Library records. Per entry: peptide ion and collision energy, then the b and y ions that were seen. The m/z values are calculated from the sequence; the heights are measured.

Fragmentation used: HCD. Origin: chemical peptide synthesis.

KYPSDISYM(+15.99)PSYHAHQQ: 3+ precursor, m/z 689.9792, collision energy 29
- 1364.569 | 6 y11
- 1277.537 | 4 y10
- 1114.474 | 12 y9
- 1101.492 | 8 b9
- 970.418 | 8 y16(2+)
- 967.438 | 100 y8
- 954.457 | 31 b8
- 897.401 | 10 b15(2+)
- 888.886 | 69 y15(2+)
- 870.385 | 8 y7
- 840.360 | 10 y14(2+)
- 828.872 | 4 b14(2+)
- 796.844 | 6 y13(2+)
- 793.353 | 6 b13(2+)
- 791.393 | 27 b7
- 783.353 | 15 y6
- 739.330 | 6 y12(2+)
- 704.361 | 10 b6
- 682.788 | 10 y11(2+)
- 639.272 | 4 y10(2+)
- 620.290 | 23 y5
- 591.277 | 10 b5
- 557.740 | 12 y9(2+)
- 551.250 | 6 b9(2+)
- 484.223 | 35 y8(2+)
- 483.231 | 15 y4
- 477.732 | 2 b8(2+)
- 412.194 | 25 y3
- 396.200 | 4 b7(2+)
- 310.649 | 4 y5(2+)
- 292.166 | 54 b2
- 275.135 | 31 y2
- 147.076 | 27 y1

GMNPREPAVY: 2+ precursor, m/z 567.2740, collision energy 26
- 952.467 | 100 b9
- 945.479 | 18 y8
- 853.398 | 88 b8
- 831.436 | 41 y7
- 782.361 | 2 b7
- 734.383 | 1 y6
- 685.309 | 11 b6
- 556.266 | 3 b5
- 476.737 | 29 b9(2+)
- 473.243 | 5 y8(2+)
- 449.239 | 6 y4
- 427.203 | 14 b8(2+)
- 416.222 | 1 y7(2+)
- 303.112 | 8 b3
- 281.150 | 30 y2
- 189.069 | 12 b2
- 182.081 | 86 y1

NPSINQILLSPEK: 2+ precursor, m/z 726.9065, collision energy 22
- 1241.710 | 20 y11
- 1154.678 | 22 y10
- 1080.605 | 13 b10
- 1041.594 | 70 y9
- 993.573 | 28 b9
- 927.551 | 16 y8
- 880.489 | 11 b8
- 799.492 | 19 y7
- 767.405 | 12 b7
- 686.408 | 32 y6
- 669.885 | 100 y12(2+)
- 654.321 | 8 b6
- 621.359 | 16 y11(2+)
- 577.843 | 2 y10(2+)
- 573.324 | 27 y5
- 526.262 | 9 b5
- 521.301 | 4 y9(2+)
- 460.240 | 90 y4
- 412.219 | 14 b4
- 373.208 | 60 y3
- 299.135 | 11 b3
- 276.155 | 1 y2
- 212.103 | 30 b2
- 147.113 | 6 y1

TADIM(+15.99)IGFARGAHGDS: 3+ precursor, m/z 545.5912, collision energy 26
- 1087.528 | 2 y11
- 974.444 | 5 y10
- 770.354 | 1 y8
- 767.359 | 15 y15(2+)
- 731.841 | 100 y14(2+)
- 674.327 | 22 y13(2+)
- 617.785 | 36 y12(2+)
- 548.238 | 2 b5
- 544.268 | 12 y11(2+)
- 543.216 | 1 y6
- 487.726 | 11 y10(2+)
- 459.215 | 2 y9(2+)
- 415.157 | 4 y4
- 401.203 | 2 b4
- 288.119 | 19 b3
- 173.092 | 40 b2
- 106.050 | 1 y1

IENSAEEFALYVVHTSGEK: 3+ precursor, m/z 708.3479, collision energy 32
- 1608.790 | 3 y14
- 1479.748 | 11 y13
- 1350.705 | 23 y12
- 1203.637 | 43 y11
- 1132.600 | 54 y10
- 1019.516 | 100 y9
- 1005.476 | 18 y18(2+)
- 991.437 | 7 b9
- 940.955 | 33 y17(2+)
- 883.933 | 16 y16(2+)
- 856.452 | 73 y8
- 840.417 | 31 y15(2+)
- 804.899 | 22 y14(2+)
- 757.384 | 68 y7
- 740.378 | 17 y13(2+)
- 675.856 | 18 y12(2+)
- 658.315 | 67 y6
- 602.322 | 9 y11(2+)
- 566.803 | 9 y10(2+)
- 521.257 | 38 y5
- 515.246 | 3 b5
- 510.261 | 12 y9(2+)
- 444.209 | 2 b4
- 428.730 | 4 y8(2+)
- 420.209 | 16 y4
- 357.177 | 15 b3
- 333.177 | 8 y3
- 329.661 | 4 y6(2+)
- 243.134 | 100 b2
- 147.113 | 10 y1

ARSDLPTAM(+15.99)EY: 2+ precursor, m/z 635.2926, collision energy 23
- 1088.504 | 14 b10
- 959.461 | 42 b9
- 840.381 | 2 y7
- 812.426 | 47 b8
- 741.389 | 22 b7
- 727.297 | 49 y6
- 640.341 | 5 b6
- 630.244 | 3 y5
- 544.756 | 50 b10(2+)
- 543.289 | 100 b5
- 529.196 | 10 y4
- 480.234 | 45 b9(2+)
- 458.159 | 31 y3
- 430.204 | 13 b4
- 406.717 | 13 b8(2+)
- 311.124 | 18 y2
- 228.146 | 3 b2
- 182.081 | 16 y1

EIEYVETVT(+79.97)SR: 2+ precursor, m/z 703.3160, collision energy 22
- 1163.498 | 55 y9
- 1034.455 | 75 y8
- 871.392 | 84 y7
- 864.399 | 7 b7
- 772.324 | 100 y6
- 763.351 | 14 b6
- 643.281 | 57 y5
- 634.308 | 35 b5
- 582.253 | 19 y9(2+)
- 542.233 | 16 y4
- 535.240 | 38 b4
- 517.731 | 15 y8(2+)
- 443.165 | 33 y3
- 372.177 | 42 b3
- 262.151 | 15 y2
- 243.134 | 31 b2
- 175.119 | 7 y1